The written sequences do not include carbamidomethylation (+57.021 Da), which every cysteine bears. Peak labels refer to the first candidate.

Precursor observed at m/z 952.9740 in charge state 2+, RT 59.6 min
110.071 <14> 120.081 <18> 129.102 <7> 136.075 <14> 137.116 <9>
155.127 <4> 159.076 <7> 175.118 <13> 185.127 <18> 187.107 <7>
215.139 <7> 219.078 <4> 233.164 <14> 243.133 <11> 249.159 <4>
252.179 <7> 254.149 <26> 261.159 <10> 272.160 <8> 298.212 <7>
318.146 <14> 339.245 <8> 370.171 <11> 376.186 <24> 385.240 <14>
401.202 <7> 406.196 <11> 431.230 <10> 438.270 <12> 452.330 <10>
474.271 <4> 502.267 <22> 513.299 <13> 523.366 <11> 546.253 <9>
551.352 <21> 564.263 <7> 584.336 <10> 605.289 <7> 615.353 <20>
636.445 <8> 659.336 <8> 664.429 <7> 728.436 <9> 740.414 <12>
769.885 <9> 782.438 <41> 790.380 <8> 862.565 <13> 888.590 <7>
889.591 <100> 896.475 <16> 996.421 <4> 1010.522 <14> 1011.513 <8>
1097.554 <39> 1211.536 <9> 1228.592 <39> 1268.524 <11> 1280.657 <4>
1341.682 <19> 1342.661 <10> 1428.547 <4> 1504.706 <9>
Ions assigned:
* 185.13 = y1+ +R(+10.01)
* 298.21 = y2+ +L
* 385.24 = y3+ +S
* 513.30 = y4+ +Q
* 584.34 = y5+ +A
* 782.44 = y7+ +PT
* 896.48 = y8+ +N
* 1010.52 = y9+ +N
* 1097.55 = y10+ +S
* 1228.59 = y11+ +M
* 1341.68 = y12+ +L
* 159.08 = b2+ +GT
* 272.16 = b3+ +L
* 401.20 = b4+ +E
* 564.26 = b5+ +Y
* 254.15 = b3-H2O+
* 546.25 = b5-H2O+
* 659.34 = b6-H2O+
* 790.38 = b7-H2O+
* 406.20 = internal-LEY
* 136.08 = imm. Y
Peptide candidates:
- GTLEYLMSNNPTAQSLR(+10.01) - 99%
Mods: a heavy SILAC label on R17; Chemical formula: C74[13C]6H131N19[15N]4O28S; Calculated mass: 1903.9337 Da; Mass error: -0.1 ppm; Backbone bonds with an ion: 14 of 16; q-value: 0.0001; Protein: Cytosolic carboxypeptidase 1 (AGTPBP1, Q9UPW5); Location: 932-948; Order not fixed by the main ion series: G1-T2, P11-T12

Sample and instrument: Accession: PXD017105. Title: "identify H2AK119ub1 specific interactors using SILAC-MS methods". Derived from Homo sapiens. Recorded for this sample: strain: HEK293T; material: nuclear extract pull-down; extract: mononucleosome pull-down, in-gel digest; bait: H2AK119ub1 mononucleosome and unmodified H2A mononucleosome mixed. Proteins were proteolysed with trypsin. Spectra were recorded on Q Exactive using HCD fragmentation.